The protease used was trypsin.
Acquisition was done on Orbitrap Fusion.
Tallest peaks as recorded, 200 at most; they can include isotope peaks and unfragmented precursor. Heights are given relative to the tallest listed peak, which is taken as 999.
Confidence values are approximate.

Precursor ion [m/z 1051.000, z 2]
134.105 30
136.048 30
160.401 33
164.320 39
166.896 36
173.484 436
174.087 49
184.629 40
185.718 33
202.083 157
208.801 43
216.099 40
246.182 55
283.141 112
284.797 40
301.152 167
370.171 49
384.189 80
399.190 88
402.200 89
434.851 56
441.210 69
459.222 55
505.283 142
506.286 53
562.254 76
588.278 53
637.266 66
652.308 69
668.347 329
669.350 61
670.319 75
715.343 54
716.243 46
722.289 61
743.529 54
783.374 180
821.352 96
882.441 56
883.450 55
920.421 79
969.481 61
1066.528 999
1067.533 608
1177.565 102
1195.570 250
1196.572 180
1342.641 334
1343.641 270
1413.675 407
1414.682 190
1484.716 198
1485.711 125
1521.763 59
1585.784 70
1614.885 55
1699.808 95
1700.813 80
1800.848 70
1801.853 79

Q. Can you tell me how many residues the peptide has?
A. 20 residues.

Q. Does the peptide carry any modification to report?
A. Yes, this peptide carries carbamidomethylation on C17.

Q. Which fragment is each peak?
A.
a2 174.09
b2 202.08
int(TGG) 216.10
y2 246.18
b3-18 283.14
b3 301.15
b4-18 384.19
int(PSVD) 399.19
b4 402.20
b5-18 441.21
b5 459.22
y4 505.28
y4 13C 506.29
int(PSVDY) 562.25
y5 668.35
y5 13C 669.35
b8-18 670.32
int(PSVDYC(+57.02)) 722.29
y6 783.37
y7 882.44
y7 13C 883.45
y8 969.48
y9 1066.53
y9 13C 1067.53
y10-18 1177.57
y10 1195.57
y10 13C 1196.57
y11 1342.64
y11 13C 1343.64
y12 1413.68
y12 13C 1414.68
y13 1484.72
y13 13C 1485.71
y16 1699.81
y16 13C 1700.81
y17 1800.85
y17 13C 1801.85

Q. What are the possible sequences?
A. NSVTGGTAAFEPSVDYC(+57.02)VVK 99%

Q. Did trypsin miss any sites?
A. Zero.

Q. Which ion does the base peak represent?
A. m/z 1066.528 is assigned as y9, that is, the last 9 residues (PSVDYCVVK), charge 1+.

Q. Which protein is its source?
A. Multifunctional protein CAD (CAD, P27708), residues 720 to 739.